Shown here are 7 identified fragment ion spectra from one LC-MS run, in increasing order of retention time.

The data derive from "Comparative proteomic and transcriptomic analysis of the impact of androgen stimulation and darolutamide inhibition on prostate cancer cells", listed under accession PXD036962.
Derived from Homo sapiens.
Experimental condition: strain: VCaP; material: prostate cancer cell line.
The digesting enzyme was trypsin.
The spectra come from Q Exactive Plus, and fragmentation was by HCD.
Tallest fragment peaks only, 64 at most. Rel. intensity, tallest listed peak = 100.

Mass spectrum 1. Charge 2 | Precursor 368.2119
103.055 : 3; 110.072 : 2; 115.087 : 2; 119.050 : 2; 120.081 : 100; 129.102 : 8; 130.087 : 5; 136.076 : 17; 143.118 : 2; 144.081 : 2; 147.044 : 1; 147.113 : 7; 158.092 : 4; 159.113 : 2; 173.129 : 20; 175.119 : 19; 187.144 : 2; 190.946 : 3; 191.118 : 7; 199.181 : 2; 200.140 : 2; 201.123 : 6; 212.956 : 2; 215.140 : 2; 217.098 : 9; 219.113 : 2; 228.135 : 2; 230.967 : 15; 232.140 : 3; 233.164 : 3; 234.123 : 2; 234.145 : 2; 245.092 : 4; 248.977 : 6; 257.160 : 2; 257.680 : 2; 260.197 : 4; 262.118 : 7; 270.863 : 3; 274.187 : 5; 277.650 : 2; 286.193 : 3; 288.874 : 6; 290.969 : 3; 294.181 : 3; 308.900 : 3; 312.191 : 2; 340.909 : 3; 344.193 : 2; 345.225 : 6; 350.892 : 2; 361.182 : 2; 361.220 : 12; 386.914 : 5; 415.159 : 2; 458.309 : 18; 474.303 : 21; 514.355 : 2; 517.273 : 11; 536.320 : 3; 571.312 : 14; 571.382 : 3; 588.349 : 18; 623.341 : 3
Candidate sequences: {"FGGISVR": 0.95}
Modifications: none
Protein's organism: Homo sapiens
Matched peaks:
103.055 : 3 "?"; 110.072 : 2 "?"; 115.087 : 2 "?"; 119.050 : 2 "?"; 120.081 : 100 "Imm-F"; 129.102 : 8 "?"; 130.087 : 5 "?"; 136.076 : 17 "?"; 143.118 : 2 "?"; 144.081 : 2 "?"; 147.044 : 1 "?"; 147.113 : 7 "?"; 158.092 : 4 "y1-NH3"; 159.113 : 2 "?"; 173.129 : 20 "internal IS-CO"; 175.119 : 19 "y1"; 187.144 : 2 "?"; 190.946 : 3 "?"; 191.118 : 7 "?"; 199.181 : 2 "?"; 200.140 : 2 "?"; 201.123 : 6 "internal IS"; 212.956 : 2 "?"; 215.140 : 2 "?"; 217.098 : 9 "?"; 219.113 : 2 "?"; 228.135 : 2 "internal GGI"; 230.967 : 15 "?"; 232.140 : 3 "?"; 233.164 : 3 "?"; 234.123 : 2 "a3"; 234.145 : 2 "?"; 245.092 : 4 "?"; 248.977 : 6 "?"; 257.160 : 2 "y2-NH3"; 257.680 : 2 "?"; 260.197 : 4 "?"; 262.118 : 7 "b3"; 270.863 : 3 "?"; 274.187 : 5 "y2"; 277.650 : 2 "?"; 286.193 : 3 "?"; 288.874 : 6 "?"; 290.969 : 3 "?"; 294.181 : 3 "?"; 308.900 : 3 "?"; 312.191 : 2 "?"; 340.909 : 3 "?"; 344.193 : 2 "y3-NH3"; 345.225 : 6 "?"; 350.892 : 2 "?"; 361.182 : 2 "?"; 361.220 : 12 "y3"; 386.914 : 5 "?"; 415.159 : 2 "?"; 458.309 : 18 "?"; 474.303 : 21 "y4"; 514.355 : 2 "?"; 517.273 : 11 "?"; 536.320 : 3 "?"; 571.312 : 14 "y6-NH3"; 571.382 : 3 "?"; 588.349 : 18 "y6"; 623.341 : 3 "?"

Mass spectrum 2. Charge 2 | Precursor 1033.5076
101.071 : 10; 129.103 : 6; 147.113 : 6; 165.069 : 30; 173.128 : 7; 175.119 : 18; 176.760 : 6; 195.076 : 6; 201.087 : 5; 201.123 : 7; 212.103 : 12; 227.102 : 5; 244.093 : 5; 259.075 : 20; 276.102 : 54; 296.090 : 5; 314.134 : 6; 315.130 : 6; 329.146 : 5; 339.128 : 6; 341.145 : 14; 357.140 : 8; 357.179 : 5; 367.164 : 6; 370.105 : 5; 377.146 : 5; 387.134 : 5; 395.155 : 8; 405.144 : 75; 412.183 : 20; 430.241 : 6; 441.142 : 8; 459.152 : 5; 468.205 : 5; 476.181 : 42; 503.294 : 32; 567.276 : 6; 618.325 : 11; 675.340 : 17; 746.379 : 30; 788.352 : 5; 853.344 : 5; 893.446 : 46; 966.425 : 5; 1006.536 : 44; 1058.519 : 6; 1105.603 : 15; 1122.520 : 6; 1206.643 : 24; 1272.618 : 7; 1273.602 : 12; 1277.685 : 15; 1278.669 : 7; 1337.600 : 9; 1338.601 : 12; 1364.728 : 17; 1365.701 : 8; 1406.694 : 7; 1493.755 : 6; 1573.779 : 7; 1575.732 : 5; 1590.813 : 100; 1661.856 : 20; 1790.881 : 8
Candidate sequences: {"M[Oxidation]QEAPESATVIFAGDTNLR": 0.90}
Modifications: oxidation on M1
Protein's organism: Homo sapiens
Matched peaks:
101.071 : 10 "Imm-Q"; 129.103 : 6 "?"; 147.113 : 6 "?"; 165.069 : 30 "?"; 173.128 : 7 "internal TV-CO"; 175.119 : 18 "y1"; 176.760 : 6 "?"; 195.076 : 6 "?"; 201.087 : 5 "internal EA"; 201.123 : 7 "internal TV"; 212.103 : 12 "b2-CH4SO"; 227.102 : 5 "internal PE"; 244.093 : 5 "internal AGD"; 259.075 : 20 "b2-NH3"; 276.102 : 54 "b2"; 296.090 : 5 "?"; 314.134 : 6 "internal PES"; 315.130 : 6 "?"; 329.146 : 5 "internal QEA"; 339.128 : 6 "?"; 341.145 : 14 "b3-CH4SO"; 357.140 : 8 "?"; 357.179 : 5 "?"; 367.164 : 6 "?"; 370.105 : 5 "?"; 377.146 : 5 "a3"; 387.134 : 5 "b3-H2O"; 395.155 : 8 "?"; 405.144 : 75 "b3"; 412.183 : 20 "b4-CH4SO"; 430.241 : 6 "?"; 441.142 : 8 "?"; 459.152 : 5 "b4-NH3"; 468.205 : 5 "?"; 476.181 : 42 "b4"; 503.294 : 32 "y4"; 567.276 : 6 "?"; 618.325 : 11 "y5"; 675.340 : 17 "y6"; 746.379 : 30 "y7"; 788.352 : 5 "?"; 853.344 : 5 "?"; 893.446 : 46 "y8"; 966.425 : 5 "?"; 1006.536 : 44 "y9"; 1058.519 : 6 "?"; 1105.603 : 15 "y10"; 1122.520 : 6 "?"; 1206.643 : 24 "y11"; 1272.618 : 7 "?"; 1273.602 : 12 "?"; 1277.685 : 15 "y12"; 1278.669 : 7 "?"; 1337.600 : 9 "?"; 1338.601 : 12 "?"; 1364.728 : 17 "y13"; 1365.701 : 8 "?"; 1406.694 : 7 "?"; 1493.755 : 6 "y14"; 1573.779 : 7 "y15-NH3"; 1575.732 : 5 "?"; 1590.813 : 100 "y15"; 1661.856 : 20 "y16"; 1790.881 : 8 "y17"

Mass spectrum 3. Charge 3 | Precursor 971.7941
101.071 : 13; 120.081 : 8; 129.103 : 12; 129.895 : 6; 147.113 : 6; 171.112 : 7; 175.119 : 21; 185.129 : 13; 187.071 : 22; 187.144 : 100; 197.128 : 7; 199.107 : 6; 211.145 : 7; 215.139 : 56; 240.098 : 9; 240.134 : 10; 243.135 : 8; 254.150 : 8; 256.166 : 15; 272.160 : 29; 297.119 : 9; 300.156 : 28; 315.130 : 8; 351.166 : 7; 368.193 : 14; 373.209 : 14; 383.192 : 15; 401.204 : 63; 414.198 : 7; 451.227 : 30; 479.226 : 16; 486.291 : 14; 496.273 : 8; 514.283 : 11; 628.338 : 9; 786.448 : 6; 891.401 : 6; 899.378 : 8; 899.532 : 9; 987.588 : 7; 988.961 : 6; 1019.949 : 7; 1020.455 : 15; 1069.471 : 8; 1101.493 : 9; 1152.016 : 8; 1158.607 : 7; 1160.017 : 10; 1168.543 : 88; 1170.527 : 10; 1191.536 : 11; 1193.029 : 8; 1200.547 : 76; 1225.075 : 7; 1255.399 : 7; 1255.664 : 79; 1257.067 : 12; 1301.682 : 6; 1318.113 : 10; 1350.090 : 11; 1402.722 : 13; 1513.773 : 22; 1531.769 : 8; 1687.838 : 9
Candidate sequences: {"TLGEIPTYGLAGNREEQEELM[Oxidation]DFER": 0.90}
Modifications: oxidation on M21
Protein's organism: Homo sapiens
Matched peaks:
101.071 : 13 "Imm-Q"; 120.081 : 8 "Imm-F"; 129.103 : 12 "?"; 129.895 : 6 "?"; 147.113 : 6 "?"; 171.112 : 7 "internal LG"; 175.119 : 21 "y1"; 185.129 : 13 "internal LA"; 187.071 : 22 "internal GE"; 187.144 : 100 "a2"; 197.128 : 7 "b2-H2O"; 199.107 : 6 "internal PT"; 211.145 : 7 "internal IP"; 215.139 : 56 "b2"; 240.098 : 9 "?"; 240.134 : 10 "?"; 243.135 : 8 "internal EI"; 254.150 : 8 "b3-H2O"; 256.166 : 15 "?"; 272.160 : 29 "b3"; 297.119 : 9 "?"; 300.156 : 28 "internal LGE"; 315.130 : 8 "?"; 351.166 : 7 "?"; 368.193 : 14 "?"; 373.209 : 14 "a4"; 383.192 : 15 "b4-H2O"; 401.204 : 63 "b4"; 414.198 : 7 "?"; 451.227 : 30 "y3"; 479.226 : 16 "?"; 486.291 : 14 "a5"; 496.273 : 8 "b5-H2O"; 514.283 : 11 "b5"; 628.338 : 9 "?"; 786.448 : 6 "?"; 891.401 : 6 "?"; 899.378 : 8 "y14²⁺"; 899.532 : 9 "?"; 987.588 : 7 "?"; 988.961 : 6 "?"; 1019.949 : 7 "y17²⁺"; 1020.455 : 15 "y17²⁺+i"; 1069.471 : 8 "?"; 1101.493 : 9 "y18²⁺"; 1152.016 : 8 "y19²⁺"; 1158.607 : 7 "?"; 1160.017 : 10 "?"; 1168.543 : 88 "y20-CH4SO²⁺"; 1170.527 : 10 "?"; 1191.536 : 11 "y20-H2O²⁺"; 1193.029 : 8 "?"; 1200.547 : 76 "y20²⁺"; 1225.075 : 7 "?"; 1255.399 : 7 "?"; 1255.664 : 79 "?"; 1257.067 : 12 "y21²⁺"; 1301.682 : 6 "?"; 1318.113 : 10 "y23-CH4SO²⁺"; 1350.090 : 11 "y23²⁺"; 1402.722 : 13 "?"; 1513.773 : 22 "?"; 1531.769 : 8 "?"; 1687.838 : 9 "?"

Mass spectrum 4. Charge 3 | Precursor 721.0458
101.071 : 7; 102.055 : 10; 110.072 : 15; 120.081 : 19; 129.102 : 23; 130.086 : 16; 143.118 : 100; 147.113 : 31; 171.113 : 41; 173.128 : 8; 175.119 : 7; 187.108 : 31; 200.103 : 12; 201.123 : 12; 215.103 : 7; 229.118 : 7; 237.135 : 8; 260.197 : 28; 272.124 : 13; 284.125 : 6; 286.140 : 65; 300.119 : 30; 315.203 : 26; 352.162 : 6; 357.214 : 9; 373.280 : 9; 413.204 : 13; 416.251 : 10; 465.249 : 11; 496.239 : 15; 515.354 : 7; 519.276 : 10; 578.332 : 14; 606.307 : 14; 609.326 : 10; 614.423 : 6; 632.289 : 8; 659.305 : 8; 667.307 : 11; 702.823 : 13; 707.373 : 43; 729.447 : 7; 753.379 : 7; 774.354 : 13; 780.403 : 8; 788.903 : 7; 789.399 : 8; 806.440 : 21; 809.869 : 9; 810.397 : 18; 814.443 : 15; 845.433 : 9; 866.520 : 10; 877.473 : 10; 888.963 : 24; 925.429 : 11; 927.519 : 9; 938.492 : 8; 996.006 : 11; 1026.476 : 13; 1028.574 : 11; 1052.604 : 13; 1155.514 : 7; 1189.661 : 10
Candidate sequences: {"GIDVSLEEEHSVHDVAALLK": 0.99}
Modifications: none
Protein's organism: Homo sapiens
Matched peaks:
101.071 : 7 "?"; 102.055 : 10 "Imm-E"; 110.072 : 15 "Imm-H"; 120.081 : 19 "?"; 129.102 : 23 "y1-H2O"; 130.086 : 16 "y1-NH3"; 143.118 : 100 "a2"; 147.113 : 31 "y1"; 171.113 : 41 "b2"; 173.128 : 8 "internal SL-CO"; 175.119 : 7 "?"; 187.108 : 31 "internal VS"; 200.103 : 12 "?"; 201.123 : 12 "internal SL"; 215.103 : 7 "internal DV"; 229.118 : 7 "internal ID"; 237.135 : 8 "?"; 260.197 : 28 "y2"; 272.124 : 13 "?"; 284.125 : 6 "?"; 286.140 : 65 "b3"; 300.119 : 30 "?"; 315.203 : 26 "?"; 352.162 : 6 "?"; 357.214 : 9 "?"; 373.280 : 9 "y3"; 413.204 : 13 "?"; 416.251 : 10 "?"; 465.249 : 11 "?"; 496.239 : 15 "?"; 515.354 : 7 "y5"; 519.276 : 10 "?"; 578.332 : 14 "?"; 606.307 : 14 "?"; 609.326 : 10 "?"; 614.423 : 6 "y6"; 632.289 : 8 "?"; 659.305 : 8 "?"; 667.307 : 11 "?"; 702.823 : 13 "?"; 707.373 : 43 "?"; 729.447 : 7 "y7"; 753.379 : 7 "?"; 774.354 : 13 "b14²⁺"; 780.403 : 8 "?"; 788.903 : 7 "y14²⁺"; 789.399 : 8 "y14²⁺+i"; 806.440 : 21 "?"; 809.869 : 9 "?"; 810.397 : 18 "?"; 814.443 : 15 "?"; 845.433 : 9 "y15²⁺"; 866.520 : 10 "y8"; 877.473 : 10 "?"; 888.963 : 24 "y16²⁺"; 925.429 : 11 "?"; 927.519 : 9 "?"; 938.492 : 8 "y17²⁺"; 996.006 : 11 "y18²⁺"; 1026.476 : 13 "?"; 1028.574 : 11 "?"; 1052.604 : 13 "y10"; 1155.514 : 7 "?"; 1189.661 : 10 "y11"
Probably mixed in: HVDLLEVAQETDGFSGSDLK (3+), giving 237.135 [b2] | 352.162 [b3] | 465.249 [b4] | 519.276 [y5] | 578.332 [b5] | 606.307 [y6] | 707.373 [b6] | 753.379 [y7] | 806.440 [b7] | 810.397 [y8] | 877.473 [b8] | 925.429 [y9] | 1026.476 [y10] | 1155.514 [y11]

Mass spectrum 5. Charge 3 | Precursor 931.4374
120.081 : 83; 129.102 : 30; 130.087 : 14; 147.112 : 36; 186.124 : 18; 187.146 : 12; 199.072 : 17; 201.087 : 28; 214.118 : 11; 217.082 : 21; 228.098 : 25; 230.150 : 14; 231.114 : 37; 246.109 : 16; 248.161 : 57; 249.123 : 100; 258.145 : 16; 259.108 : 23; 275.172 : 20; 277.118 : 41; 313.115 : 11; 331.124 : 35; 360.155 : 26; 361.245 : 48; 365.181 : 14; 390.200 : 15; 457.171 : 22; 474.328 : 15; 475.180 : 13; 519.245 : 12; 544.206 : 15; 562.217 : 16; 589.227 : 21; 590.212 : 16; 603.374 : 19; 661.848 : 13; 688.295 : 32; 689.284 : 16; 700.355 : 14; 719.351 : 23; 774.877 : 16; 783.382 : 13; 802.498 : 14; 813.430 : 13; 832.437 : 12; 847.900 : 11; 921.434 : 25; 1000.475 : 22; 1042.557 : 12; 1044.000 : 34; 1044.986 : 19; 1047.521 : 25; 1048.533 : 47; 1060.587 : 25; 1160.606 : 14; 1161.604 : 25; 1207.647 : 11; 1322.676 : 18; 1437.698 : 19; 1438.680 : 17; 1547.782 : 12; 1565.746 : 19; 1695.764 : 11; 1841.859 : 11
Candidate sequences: {"EFTDNVSSAFEQDDFEEAKEILTK": 0.99}
Modifications: none
Protein's organism: Homo sapiens
Matched peaks:
120.081 : 83 "Imm-F"; 129.102 : 30 "y1-H2O"; 130.087 : 14 "y1-NH3"; 147.112 : 36 "y1"; 186.124 : 18 "internal NV-CO"; 187.146 : 12 "?"; 199.072 : 17 "internal TD-H2O"; 201.087 : 28 "internal EA"; 214.118 : 11 "internal NV"; 217.082 : 21 "internal TD"; 228.098 : 25 "internal SSA-H2O"; 230.150 : 14 "y2-H2O"; 231.114 : 37 "?"; 246.109 : 16 "internal SSA"; 248.161 : 57 "y2"; 249.123 : 100 "a2"; 258.145 : 16 "internal KE"; 259.108 : 23 "b2-H2O"; 275.172 : 20 "?"; 277.118 : 41 "b2"; 313.115 : 11 "internal TDN-H2O"; 331.124 : 35 "internal TDN"; 360.155 : 26 "b3-H2O"; 361.245 : 48 "y3"; 365.181 : 14 "?"; 390.200 : 15 "?"; 457.171 : 22 "?"; 474.328 : 15 "y4"; 475.180 : 13 "b4-H2O"; 519.245 : 12 "?"; 544.206 : 15 "?"; 562.217 : 16 "?"; 589.227 : 21 "b5-H2O"; 590.212 : 16 "b5-NH3"; 603.374 : 19 "y5"; 661.848 : 13 "y11²⁺"; 688.295 : 32 "b6-H2O"; 689.284 : 16 "b6-NH3"; 700.355 : 14 "?"; 719.351 : 23 "y12²⁺"; 774.877 : 16 "y13-NH3²⁺"; 783.382 : 13 "y13²⁺"; 802.498 : 14 "y7"; 813.430 : 13 "?"; 832.437 : 12 "?"; 847.900 : 11 "y14²⁺"; 921.434 : 25 "y15²⁺"; 1000.475 : 22 "y17²⁺"; 1042.557 : 12 "y9-H2O"; 1044.000 : 34 "y18²⁺"; 1044.986 : 19 "?"; 1047.521 : 25 "?"; 1048.533 : 47 "?"; 1060.587 : 25 "y9"; 1160.606 : 14 "?"; 1161.604 : 25 "?"; 1207.647 : 11 "y10"; 1322.676 : 18 "y11"; 1437.698 : 19 "y12"; 1438.680 : 17 "?"; 1547.782 : 12 "y13-H2O"; 1565.746 : 19 "y13"; 1695.764 : 11 "?"; 1841.859 : 11 "y15"

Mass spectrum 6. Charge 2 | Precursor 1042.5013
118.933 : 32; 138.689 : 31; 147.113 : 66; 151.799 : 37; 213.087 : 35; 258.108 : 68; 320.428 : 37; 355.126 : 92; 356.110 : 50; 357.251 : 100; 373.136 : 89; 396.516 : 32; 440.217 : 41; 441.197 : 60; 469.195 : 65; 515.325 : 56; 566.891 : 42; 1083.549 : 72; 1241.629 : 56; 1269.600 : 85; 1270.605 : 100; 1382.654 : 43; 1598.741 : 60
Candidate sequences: {"QEDISEIWFEYEGTPLK": 0.90}
Modifications: none
Protein's organism: Homo sapiens
Matched peaks:
118.933 : 32 "?"; 138.689 : 31 "?"; 147.113 : 66 "y1"; 151.799 : 37 "?"; 213.087 : 35 "?"; 258.108 : 68 "b2"; 320.428 : 37 "?"; 355.126 : 92 "b3-H2O"; 356.110 : 50 "b3-NH3"; 357.251 : 100 "y3"; 373.136 : 89 "b3"; 396.516 : 32 "?"; 440.217 : 41 "?"; 441.197 : 60 "?"; 469.195 : 65 "b4-NH3"; 515.325 : 56 "y5"; 566.891 : 42 "?"; 1083.549 : 72 "y9"; 1241.629 : 56 "?"; 1269.600 : 85 "y10"; 1270.605 : 100 "y10+i"; 1382.654 : 43 "?"; 1598.741 : 60 "?"

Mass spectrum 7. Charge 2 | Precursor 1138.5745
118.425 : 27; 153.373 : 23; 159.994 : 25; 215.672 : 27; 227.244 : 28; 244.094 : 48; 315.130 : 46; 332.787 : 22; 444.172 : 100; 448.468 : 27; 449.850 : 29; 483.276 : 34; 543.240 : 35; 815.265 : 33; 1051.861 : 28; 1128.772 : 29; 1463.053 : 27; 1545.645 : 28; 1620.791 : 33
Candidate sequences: {"NEAEVINM[Oxidation]SEELAQLESILK": 0.90}
Modifications: oxidation on M8
Protein's organism: Homo sapiens
Matched peaks:
118.425 : 27 "?"; 153.373 : 23 "?"; 159.994 : 25 "?"; 215.672 : 27 "?"; 227.244 : 28 "?"; 244.094 : 48 "b2"; 315.130 : 46 "b3"; 332.787 : 22 "?"; 444.172 : 100 "b4"; 448.468 : 27 "?"; 449.850 : 29 "?"; 483.276 : 34 "?"; 543.240 : 35 "b5"; 815.265 : 33 "?"; 1051.861 : 28 "?"; 1128.772 : 29 "?"; 1463.053 : 27 "?"; 1545.645 : 28 "?"; 1620.791 : 33 "?"